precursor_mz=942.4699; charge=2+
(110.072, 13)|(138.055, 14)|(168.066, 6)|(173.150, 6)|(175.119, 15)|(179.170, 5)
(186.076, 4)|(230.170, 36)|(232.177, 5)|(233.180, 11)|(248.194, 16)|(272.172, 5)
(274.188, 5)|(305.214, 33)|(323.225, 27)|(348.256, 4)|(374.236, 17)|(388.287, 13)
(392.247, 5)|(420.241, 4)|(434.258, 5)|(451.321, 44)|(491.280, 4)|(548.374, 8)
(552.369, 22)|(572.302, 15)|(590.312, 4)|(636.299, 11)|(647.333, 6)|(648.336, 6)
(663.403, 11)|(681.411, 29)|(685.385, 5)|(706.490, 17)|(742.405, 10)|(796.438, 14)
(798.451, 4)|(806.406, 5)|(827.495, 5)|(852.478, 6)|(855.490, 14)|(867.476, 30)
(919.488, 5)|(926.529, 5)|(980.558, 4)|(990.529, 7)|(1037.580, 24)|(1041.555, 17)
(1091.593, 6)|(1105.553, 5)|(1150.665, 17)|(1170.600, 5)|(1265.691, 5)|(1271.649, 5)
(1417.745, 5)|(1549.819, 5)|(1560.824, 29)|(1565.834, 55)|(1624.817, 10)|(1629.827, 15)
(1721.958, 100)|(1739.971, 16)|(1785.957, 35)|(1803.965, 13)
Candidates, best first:
1. (+304.21)-S(+79.97)M(+15.99)DLGIADETK(+304.21), secure
Elemental formula: C64[13C]14H133N14[15N]4O30PS
Calculated monoisotopic mass: 1882.9244 Da
Precursor error: +0.4 ppm
Intensity explained: 29%
Cleavages seen: 9 of 10
Observed mass: 1882.925 Da
Stretches of unproven order: S1-M2
Interpreted peaks: 305.214 (cleaved tag) | 451.321 (y1) | 552.369 (y2) | 636.299 (b3-H3PO4) | 663.403 (y3-H2O) | 681.411 (y3) | 796.438 (y4) | 806.406 (b5-H3PO4) | 867.476 (y5) | 919.488 (b6-H3PO4) | 980.558 (y6) | 990.529 (b7-H3PO4) | 1037.580 (y7) | 1105.553 (b8-H3PO4) | 1150.665 (y8) | 1265.691 (y9)

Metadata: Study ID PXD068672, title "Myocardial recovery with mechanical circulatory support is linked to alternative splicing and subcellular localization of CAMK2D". Sample origin: Homo sapiens. SP3 digestion with Lys-C/trypsin, serial TiO2 then Fe-NTA phosphopeptide enrichment, TMTpro labelling, high-pH reversed-phase fractionation into 12 fractions, nanoLC C18 on Q Exactive HF-X, MS2 by HCD. The sample: material: left ventricular myocardium. The peptides result from digestion with trypsin. Data were collected on Q Exactive HF-X. Charge deconvolution was applied to those fragments whose charge was readable.